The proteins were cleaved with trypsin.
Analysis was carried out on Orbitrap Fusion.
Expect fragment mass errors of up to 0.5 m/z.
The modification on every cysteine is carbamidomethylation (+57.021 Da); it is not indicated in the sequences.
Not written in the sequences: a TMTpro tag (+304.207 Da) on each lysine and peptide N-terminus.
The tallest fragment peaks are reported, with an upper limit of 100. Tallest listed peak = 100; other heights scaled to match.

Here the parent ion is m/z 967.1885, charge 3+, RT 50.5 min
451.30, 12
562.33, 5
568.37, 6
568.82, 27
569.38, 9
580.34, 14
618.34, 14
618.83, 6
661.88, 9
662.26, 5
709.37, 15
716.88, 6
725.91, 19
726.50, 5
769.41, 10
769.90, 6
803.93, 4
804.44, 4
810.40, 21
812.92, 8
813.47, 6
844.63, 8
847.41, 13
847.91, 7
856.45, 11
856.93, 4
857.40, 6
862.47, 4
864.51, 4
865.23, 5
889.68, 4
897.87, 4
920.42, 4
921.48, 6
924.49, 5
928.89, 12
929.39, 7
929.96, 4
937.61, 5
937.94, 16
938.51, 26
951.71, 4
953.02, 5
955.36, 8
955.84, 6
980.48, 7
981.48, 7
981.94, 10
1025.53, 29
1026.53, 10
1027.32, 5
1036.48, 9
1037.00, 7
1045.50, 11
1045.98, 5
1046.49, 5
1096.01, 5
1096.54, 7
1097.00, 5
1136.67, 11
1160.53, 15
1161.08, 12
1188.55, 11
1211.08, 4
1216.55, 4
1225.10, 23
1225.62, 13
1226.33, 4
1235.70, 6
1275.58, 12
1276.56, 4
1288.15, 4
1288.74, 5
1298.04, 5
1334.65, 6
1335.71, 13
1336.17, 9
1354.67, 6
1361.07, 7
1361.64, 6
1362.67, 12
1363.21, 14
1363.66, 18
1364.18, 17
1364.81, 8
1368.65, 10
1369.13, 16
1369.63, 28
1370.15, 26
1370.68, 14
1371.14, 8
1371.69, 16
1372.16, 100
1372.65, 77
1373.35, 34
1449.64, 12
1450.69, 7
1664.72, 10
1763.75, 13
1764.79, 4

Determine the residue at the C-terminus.
Lysine, i.e. K.

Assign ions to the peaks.
ion	m/z
y1	451.30
y2	580.34
y3	709.37
y4	810.40
y5	938.51
y6	1025.53
y7	1188.55
y8	1275.58
y9	1362.67
y10	1449.64
y12	1664.72
y13	1763.75
b5	1136.67
b5++	568.82
b6	1235.70
b6++	618.34
b7++	661.88
b9++	769.41
b10++	812.92
b11++	856.45
b12++	937.94
b13++	981.94
b14++	1045.50
b15++	1096.01
b16++	1160.53
b17++	1225.10
y2-H2O	562.33
y5-H2O	920.42
y5-NH3	921.48
b10-H2O++	803.93
b14-H2O++	1036.48
y6 iso1	1026.53
y8 iso1	1276.56
y13 iso1	1764.79

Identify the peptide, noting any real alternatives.
GVQKDVSQSSSYSQTEEK
Posterior probability: 99%

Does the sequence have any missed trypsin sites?
The count is 1, after K4.

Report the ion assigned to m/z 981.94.
m/z 981.94 is b13++: the first 13 residues (GVQKDVSQSSSYS), charge 2+.

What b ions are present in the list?
b5, b6, b7, b9, b10, b11, b12, b13, b14, b15, b16 and b17.

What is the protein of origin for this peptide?
Semenogelin II (A0A5F8AN13), residues 538 to 555.